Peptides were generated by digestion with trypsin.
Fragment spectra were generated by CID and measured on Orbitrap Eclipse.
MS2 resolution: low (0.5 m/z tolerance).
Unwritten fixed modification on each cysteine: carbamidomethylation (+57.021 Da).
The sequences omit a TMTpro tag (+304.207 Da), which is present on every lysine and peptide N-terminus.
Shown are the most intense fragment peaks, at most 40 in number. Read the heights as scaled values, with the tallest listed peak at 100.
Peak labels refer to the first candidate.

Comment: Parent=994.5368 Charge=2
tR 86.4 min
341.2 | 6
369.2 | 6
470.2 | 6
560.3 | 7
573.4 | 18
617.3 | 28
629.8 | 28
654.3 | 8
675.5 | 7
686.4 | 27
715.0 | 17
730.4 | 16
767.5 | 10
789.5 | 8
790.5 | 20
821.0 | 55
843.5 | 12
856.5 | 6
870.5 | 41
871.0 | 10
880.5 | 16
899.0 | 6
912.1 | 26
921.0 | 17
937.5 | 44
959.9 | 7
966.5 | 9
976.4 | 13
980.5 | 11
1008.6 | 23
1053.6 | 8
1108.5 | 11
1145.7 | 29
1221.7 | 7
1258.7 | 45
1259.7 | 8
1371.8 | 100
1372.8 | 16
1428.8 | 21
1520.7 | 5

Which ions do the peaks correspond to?
560.3	y5
573.4	b8++
617.3	y6
629.8	b9++
654.3	b3
686.4	b10++
715.0	b11++
730.4	y7
767.5	b4
821.0	b13++
843.5	y8
870.5	b14++
880.5	b5
912.1	b15-H2O++
921.0	b15++
937.5	b6
980.5	y9
1008.6	b7
1108.5	y11
1145.7	b8
1221.7	y12
1258.7	b9
1259.7	b9 isotope
1371.8	b10
1372.8	b10 isotope
1428.8	b11
1520.7	y15

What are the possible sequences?
YGEIIGAHLIGPDVTE
Certainty: almost certain, 99%
Runners-up: -

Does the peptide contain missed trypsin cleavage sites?
Count: 0.

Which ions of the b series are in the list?
b3, b4, b5, b6, b7, b8, b9, b10, b11, b13, b14 and b15.